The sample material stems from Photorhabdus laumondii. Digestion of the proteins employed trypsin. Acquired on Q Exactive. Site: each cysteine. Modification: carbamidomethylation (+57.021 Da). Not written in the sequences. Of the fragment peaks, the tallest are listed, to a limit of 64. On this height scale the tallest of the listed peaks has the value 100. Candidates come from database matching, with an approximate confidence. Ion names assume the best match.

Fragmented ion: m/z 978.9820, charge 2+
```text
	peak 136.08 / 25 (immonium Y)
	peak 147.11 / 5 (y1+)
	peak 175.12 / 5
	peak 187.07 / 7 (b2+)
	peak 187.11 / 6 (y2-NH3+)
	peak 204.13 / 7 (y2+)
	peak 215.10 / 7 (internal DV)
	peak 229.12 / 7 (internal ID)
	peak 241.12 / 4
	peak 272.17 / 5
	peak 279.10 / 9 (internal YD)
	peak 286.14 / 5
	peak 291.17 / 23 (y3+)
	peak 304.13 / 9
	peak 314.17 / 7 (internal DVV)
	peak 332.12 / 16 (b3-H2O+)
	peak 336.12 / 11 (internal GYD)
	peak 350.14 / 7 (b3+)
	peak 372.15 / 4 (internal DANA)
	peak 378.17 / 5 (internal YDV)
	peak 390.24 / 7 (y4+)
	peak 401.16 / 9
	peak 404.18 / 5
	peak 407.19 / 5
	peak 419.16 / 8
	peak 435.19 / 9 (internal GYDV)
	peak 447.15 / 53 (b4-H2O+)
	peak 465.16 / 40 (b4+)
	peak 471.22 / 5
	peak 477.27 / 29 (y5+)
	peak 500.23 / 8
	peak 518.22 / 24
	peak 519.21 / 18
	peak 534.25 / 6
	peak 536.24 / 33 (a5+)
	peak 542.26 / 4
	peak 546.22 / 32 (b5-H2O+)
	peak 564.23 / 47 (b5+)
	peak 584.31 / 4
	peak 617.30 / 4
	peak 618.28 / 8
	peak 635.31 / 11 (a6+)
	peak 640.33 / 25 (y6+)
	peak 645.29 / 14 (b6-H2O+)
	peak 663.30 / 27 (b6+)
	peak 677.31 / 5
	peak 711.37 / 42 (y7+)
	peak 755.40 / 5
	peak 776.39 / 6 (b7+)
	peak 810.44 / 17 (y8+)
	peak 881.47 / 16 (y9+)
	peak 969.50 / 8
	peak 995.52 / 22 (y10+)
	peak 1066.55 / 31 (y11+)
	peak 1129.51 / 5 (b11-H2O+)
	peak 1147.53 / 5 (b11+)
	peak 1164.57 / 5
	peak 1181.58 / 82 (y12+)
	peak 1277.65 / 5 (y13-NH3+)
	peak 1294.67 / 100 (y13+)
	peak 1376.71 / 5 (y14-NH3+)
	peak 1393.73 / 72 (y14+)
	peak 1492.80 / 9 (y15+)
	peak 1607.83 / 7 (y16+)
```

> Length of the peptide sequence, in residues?
The peptide has 19 residues.

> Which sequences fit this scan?
EGYDVVIDANAVAYSVSGK
Reliability: 99%

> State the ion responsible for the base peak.
m/z 1294.67: y13+, the last 13 residues (IDANAVAYSVSGK), charge 1+.

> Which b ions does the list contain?
b2, b3, b4, b5, b6, b7 and b11.

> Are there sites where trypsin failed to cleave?
Missed sites: 0.